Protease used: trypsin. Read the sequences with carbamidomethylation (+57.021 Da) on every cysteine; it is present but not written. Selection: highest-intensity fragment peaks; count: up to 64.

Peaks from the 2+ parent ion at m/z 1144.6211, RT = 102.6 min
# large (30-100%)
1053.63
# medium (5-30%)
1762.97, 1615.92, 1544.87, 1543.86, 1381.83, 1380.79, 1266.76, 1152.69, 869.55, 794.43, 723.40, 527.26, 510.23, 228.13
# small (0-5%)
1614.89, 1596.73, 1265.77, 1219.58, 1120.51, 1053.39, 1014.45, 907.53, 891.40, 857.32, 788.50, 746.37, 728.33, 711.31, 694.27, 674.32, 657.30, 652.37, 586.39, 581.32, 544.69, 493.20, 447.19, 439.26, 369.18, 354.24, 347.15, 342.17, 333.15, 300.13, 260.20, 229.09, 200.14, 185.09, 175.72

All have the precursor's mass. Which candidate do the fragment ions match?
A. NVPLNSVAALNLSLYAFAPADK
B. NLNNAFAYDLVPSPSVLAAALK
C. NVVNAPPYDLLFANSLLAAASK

(B)
The counts of b and y ions that match are 0 for A, 12 for B and 0 for C.

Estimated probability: 99%
Peak labels: y11+ = 1053.63; y12+ = 1152.69; b5+ = 527.26; y15+ M+1 = 1544.87; b5-NH3+ = 510.23; y15+ = 1543.86; y9+ = 869.55; b2+ = 228.13; y14+ = 1380.79; NNA internal = 300.13; b6+ = 674.32; b7-NH3+ = 728.33; y6+ = 586.39; y13+ = 1265.77; b6-NH3+ = 657.30; b3+ = 342.17; y16+ = 1614.89; PSPSVL internal = 581.32; NN internal = 229.09; NAF internal = 333.15; b8-NH3+ = 891.40; a2+ = 200.14; NNAF internal = 447.19; PS internal = 185.09